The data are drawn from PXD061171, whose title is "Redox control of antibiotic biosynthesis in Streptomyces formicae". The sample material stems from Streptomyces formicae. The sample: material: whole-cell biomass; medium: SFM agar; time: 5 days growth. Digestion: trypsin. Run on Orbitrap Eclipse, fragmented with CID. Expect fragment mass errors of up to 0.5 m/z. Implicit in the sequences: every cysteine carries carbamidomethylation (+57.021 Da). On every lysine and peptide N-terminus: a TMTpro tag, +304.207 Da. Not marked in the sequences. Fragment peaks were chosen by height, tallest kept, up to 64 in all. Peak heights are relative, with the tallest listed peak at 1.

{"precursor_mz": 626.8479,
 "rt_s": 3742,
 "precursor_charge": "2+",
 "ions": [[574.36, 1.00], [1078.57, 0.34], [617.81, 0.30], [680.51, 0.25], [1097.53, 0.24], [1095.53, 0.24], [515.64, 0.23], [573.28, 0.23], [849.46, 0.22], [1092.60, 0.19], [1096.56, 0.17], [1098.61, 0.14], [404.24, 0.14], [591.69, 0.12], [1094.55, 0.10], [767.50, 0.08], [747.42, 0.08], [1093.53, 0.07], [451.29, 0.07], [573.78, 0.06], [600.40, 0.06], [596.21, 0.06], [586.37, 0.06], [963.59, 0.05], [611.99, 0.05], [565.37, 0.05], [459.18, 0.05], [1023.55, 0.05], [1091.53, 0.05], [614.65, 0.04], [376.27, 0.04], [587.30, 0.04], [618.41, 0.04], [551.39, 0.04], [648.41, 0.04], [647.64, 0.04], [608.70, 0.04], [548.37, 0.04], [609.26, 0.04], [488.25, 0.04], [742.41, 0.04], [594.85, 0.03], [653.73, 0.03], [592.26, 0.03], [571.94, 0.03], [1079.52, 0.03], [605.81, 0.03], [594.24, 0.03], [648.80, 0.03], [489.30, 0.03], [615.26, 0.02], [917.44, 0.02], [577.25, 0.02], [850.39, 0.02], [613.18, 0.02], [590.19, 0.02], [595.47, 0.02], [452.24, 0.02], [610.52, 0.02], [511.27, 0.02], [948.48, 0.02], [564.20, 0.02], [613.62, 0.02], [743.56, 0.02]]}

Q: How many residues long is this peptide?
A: Its length is 8 residues.

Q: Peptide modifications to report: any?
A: No modifications to list.

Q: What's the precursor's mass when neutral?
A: 1251.681 Da, which is the difference m/z − 1.00728 multiplied by 2.

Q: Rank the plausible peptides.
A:
* VFESPVDR (confidence 98%)

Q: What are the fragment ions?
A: b7 (1078.57) | precursor-18^2 (617.81) | b3 (680.51) | y5 (573.28) | y7 (849.46) | b1 (404.24) | b4 (767.50) | b6 (963.59) | a1 (376.27) | b2 (551.39) | b7+i (1079.52) | y7+i (850.39)

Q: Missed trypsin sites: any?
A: No missed cleavages.

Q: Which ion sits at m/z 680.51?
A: The ion b3 accounts for m/z 680.51: the first 3 residues (VFE), charge 1+.